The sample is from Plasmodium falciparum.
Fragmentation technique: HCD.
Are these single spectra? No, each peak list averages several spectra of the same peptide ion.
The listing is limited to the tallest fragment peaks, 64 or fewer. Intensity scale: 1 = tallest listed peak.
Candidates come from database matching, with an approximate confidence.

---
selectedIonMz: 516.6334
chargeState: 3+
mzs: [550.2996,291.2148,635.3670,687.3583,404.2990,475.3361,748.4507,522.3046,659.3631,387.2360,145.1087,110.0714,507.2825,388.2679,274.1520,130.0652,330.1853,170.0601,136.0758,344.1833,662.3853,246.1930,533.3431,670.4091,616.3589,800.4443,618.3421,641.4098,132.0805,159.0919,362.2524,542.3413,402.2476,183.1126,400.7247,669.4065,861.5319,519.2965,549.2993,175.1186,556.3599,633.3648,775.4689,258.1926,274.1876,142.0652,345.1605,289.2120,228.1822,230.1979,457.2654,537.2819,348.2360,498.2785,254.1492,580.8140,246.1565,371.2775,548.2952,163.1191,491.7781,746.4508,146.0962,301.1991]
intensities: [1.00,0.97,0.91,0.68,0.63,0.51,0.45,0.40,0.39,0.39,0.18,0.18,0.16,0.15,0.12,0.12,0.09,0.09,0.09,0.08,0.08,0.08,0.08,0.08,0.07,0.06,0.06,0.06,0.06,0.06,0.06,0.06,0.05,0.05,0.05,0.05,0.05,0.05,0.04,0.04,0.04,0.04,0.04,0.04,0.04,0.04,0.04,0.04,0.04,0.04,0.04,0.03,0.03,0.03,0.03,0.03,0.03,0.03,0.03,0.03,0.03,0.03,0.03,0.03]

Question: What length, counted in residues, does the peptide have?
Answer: It has 10 residues.

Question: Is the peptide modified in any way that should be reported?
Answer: Yes, the peptide has an iTRAQ 4-plex tag on the N-terminus, carbamidomethylation on C7 and an iTRAQ 4-plex tag on K10.

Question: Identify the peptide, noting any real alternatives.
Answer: (+144.10)-ELYHILC(+57.02)AIK(+144.10)
How sure: 99%
Alternative assignments: -

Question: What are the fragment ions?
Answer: 110.0714 imm(H) | 136.0758 imm(Y) | 145.1087 cleaved tag | 246.1565 a1 | 274.1520 b1 | 274.1876 y1-17 | 291.2148 y1 | 344.1833 b4^2+ | 345.1605 int(LC(+57.02)A) | 387.2360 b2 | 400.7247 b5^2+ | 404.2990 y2 | 457.2654 b6^2+ | 475.3361 y3 | 522.3046 a3 | 537.2819 b7^2+ | 550.2996 b3 | 618.3421 y4-17 | 635.3670 y4 | 659.3631 a4 | 687.3583 b4 | 748.4507 y5 | 800.4443 b5 | 861.5319 y6

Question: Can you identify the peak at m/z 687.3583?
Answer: That peak, m/z 687.3583, is b4: the first 4 residues (ELYH), charge 1+.

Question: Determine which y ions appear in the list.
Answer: y1, y2, y3, y4, y5 and y6.

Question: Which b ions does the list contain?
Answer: b1, b2, b3, b4, b5, b6 and b7.